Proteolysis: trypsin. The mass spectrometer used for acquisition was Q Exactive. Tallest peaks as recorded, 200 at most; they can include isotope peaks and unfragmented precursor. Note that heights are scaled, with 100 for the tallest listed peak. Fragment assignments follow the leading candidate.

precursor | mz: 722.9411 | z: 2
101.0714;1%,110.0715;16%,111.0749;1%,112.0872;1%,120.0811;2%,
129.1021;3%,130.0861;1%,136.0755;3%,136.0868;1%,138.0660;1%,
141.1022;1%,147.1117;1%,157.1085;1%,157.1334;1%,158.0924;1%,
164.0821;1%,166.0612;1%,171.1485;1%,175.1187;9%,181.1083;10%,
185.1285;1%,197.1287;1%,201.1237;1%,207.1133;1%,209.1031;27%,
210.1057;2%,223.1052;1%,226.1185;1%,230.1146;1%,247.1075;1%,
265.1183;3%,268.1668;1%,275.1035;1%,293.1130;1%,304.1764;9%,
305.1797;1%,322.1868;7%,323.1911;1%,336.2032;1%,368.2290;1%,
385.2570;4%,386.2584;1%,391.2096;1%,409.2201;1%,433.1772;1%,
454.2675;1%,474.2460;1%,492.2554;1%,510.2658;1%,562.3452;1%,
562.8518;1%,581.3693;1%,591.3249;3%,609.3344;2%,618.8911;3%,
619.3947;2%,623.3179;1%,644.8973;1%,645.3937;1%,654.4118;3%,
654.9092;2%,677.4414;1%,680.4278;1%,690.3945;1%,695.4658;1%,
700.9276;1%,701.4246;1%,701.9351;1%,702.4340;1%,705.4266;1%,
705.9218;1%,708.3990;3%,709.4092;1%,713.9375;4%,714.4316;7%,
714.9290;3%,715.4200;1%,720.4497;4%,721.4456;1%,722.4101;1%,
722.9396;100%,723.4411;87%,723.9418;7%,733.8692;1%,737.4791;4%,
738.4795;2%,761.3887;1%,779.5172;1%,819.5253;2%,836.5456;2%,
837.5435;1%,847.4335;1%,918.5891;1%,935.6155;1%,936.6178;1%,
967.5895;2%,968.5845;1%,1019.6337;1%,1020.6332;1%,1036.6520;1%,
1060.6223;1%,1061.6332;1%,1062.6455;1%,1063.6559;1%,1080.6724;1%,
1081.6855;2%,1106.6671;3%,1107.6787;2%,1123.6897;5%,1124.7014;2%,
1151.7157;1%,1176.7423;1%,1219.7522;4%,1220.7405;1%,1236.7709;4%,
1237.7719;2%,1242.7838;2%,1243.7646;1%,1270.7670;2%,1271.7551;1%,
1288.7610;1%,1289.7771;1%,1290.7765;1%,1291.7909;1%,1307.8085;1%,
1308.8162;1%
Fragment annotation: y1 at 175.1187; y3 at 385.2570; y6 at 737.4791; y7 at 836.5456; y8 at 935.6155; y9 at 1036.6520; y10 at 1123.6897; y10^2 at 562.3452; y11 at 1236.7709; y11^2 at 618.8911; y12 at 1307.8085; y12^2 at 654.4118; b2 at 209.1031; b3 at 322.1868; b4 at 409.2201; b5 at 510.2658; b6 at 609.3344; b7 at 708.3990; b10 at 1060.6223; b12 at 1270.7670; y1-H2O at 157.1085; y1-NH3 at 158.0924; y3-NH3 at 368.2290; y6-NH3 at 720.4497; y7-NH3 at 819.5253; y8-NH3 at 918.5891; y9-NH3 at 1019.6337; y10-NH3 at 1106.6671; y11-NH3 at 1219.7522; y12-NH3 at 1290.7765; b3-H2O at 304.1764; b4-H2O at 391.2096; b5-H2O at 492.2554; b6-H2O at 591.3249; b7-H2O at 690.3945; a2 at 181.1083; prec-H2O^2 at 713.9375; prec-NH3^2 at 714.4316; prec^2 at 722.9396; int(AI-CO) at 157.1334; int(AI) at 185.1285; int(VP) at 197.1287; int(IS) at 201.1237; Imm-H at 110.0715; Imm-R-NH3 at 112.0872; Imm-H+i at 111.0749; b2+i at 210.1057; b3-H2O+i at 305.1797; b3+i at 323.1911; y3+i at 386.2584; y11^2+i at 619.3947; y12^2+i at 654.9092; prec-NH3^2+i at 714.9290; prec^2+i at 723.4411; prec^2+2i at 723.9418; y6+i at 738.4795; y7+i at 837.5435; y8+i at 936.6178; y9-NH3+i at 1020.6332; b10+i at 1061.6332; b10+2i at 1062.6455; y10-NH3+i at 1107.6787; y10+i at 1124.7014; y11+i at 1237.7719; y12-NH3+i at 1291.7909; y12+i at 1308.8162
Call: HAISTVVPVRPIR
ID confidence: 0.99
Also possible: n/a
Modifications: none | Formula: C65H113N21O16 | Error: +0.2 ppm | Share of listed intensity explained: 88% | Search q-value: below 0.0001 | Precursor neutral mass: 1443.868 Da | Residues whose order the peaks leave open: P8-R10, P11-I12